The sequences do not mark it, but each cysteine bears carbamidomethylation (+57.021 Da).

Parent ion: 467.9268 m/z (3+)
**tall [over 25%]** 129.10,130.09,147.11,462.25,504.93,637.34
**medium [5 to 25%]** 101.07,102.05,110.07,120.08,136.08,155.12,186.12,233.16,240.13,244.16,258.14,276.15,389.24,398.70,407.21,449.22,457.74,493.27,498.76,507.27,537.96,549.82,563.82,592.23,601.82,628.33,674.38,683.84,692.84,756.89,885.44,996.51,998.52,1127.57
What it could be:
* KANDRLDTVLEK - 99%
Formula: C59H104N18O21
Calculated monoisotopic mass: 1400.7623 Da
Precursor error: -2.7 ppm
Share of listed intensity explained: 65%
Bonds covered: 7 of 11
Species: Homo sapiens
Precursor neutral mass: 1400.759 Da
Stretches of unproven order: N3-D7
Peak assignments: 147.11 is y1 | 276.15 is y2 | 389.24 is y3 | 601.82 is y10 2+ | 637.34 is y11 2+ | 407.21 is b7 2+ | 457.74 is b8 2+ | 507.27 is b9 2+ | 563.82 is b10 2+ | 628.33 is b11 2+ | 129.10 is y1-H2O | 130.09 is y1-NH3 | 258.14 is y2-H2O | 398.70 is b7-NH3 2+ | 449.22 is b8-NH3 2+ | 996.51 is b9-NH3 | 498.76 is b9-NH3 2+ | 462.25 is precursor-NH3 3+ | 102.05 is immonium E

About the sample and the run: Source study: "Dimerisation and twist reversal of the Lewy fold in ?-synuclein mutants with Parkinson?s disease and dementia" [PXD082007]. The material is from Homo sapiens. Sample conditions: material: brain; extract: sarkosyl-insoluble fraction; method: label-free LC-MS/MS, Q Exactive Plus. Proteolytic enzyme: trypsin. Fragmentation | HCD.